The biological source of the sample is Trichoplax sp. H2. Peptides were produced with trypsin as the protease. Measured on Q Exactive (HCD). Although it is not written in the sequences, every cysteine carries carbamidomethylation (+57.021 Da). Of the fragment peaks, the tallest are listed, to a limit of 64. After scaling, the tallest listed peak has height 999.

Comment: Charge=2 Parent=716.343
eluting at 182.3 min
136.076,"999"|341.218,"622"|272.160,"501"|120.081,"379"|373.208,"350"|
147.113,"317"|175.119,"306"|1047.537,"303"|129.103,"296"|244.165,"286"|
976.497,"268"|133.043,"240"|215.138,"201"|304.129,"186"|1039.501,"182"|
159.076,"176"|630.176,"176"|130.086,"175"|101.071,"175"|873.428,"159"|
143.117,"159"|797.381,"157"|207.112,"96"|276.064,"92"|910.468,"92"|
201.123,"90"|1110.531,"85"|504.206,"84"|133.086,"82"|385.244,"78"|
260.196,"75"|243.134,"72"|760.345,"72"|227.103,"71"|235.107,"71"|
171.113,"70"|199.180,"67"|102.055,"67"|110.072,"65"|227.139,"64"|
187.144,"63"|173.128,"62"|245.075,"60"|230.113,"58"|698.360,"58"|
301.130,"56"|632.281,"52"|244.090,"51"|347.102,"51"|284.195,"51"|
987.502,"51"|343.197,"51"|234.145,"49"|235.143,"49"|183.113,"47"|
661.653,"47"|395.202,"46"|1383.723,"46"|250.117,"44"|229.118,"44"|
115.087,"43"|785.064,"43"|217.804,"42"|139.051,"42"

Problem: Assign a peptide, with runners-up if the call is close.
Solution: GTYAEIYNFPEK
Confidence in the match: 0.99

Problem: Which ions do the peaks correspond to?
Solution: 147.113 (y1 +K), 373.208 (y3 +PE), 797.381 (y6 +YNF), 910.468 (y7 +I), 1039.501 (y8 +E), 1110.531 (y9 +A), 159.076 (b2 +GT), 129.103 (y1-H2O), 130.086 (y1-NH3), 304.129 (b3-H2O), 504.206 (b5-H2O), 102.055 (immonium E), 120.081 (immonium F), 136.076 (immonium Y)